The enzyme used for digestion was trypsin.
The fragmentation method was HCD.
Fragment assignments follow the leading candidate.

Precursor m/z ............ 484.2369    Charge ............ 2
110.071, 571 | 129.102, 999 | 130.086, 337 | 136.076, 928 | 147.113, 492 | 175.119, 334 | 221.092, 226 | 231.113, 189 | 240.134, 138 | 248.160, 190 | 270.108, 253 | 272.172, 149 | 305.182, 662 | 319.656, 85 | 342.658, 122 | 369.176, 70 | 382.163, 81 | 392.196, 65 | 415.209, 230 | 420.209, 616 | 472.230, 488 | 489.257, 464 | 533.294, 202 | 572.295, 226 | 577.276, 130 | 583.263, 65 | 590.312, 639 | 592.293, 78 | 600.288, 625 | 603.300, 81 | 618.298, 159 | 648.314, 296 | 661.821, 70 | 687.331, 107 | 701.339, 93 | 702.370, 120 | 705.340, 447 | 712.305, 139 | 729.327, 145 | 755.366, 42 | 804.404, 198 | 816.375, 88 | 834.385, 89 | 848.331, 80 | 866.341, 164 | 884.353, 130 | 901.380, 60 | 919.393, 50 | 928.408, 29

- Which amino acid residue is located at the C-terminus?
  K (lysine).

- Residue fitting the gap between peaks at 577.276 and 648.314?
  Spacing 71.038 -> alanine (A), residue mass 71.037.

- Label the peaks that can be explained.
  129.102 [y1-H2O], 130.086 [y1-NH3], 136.076 [imm. Y], 147.113 [y1], 221.092 [b2], 392.196 [y3], 577.276 [y5], 648.314 [y6], 804.404 [y8]

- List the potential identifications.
  YGVAANNMK (confident)

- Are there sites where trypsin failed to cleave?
  No missed sites.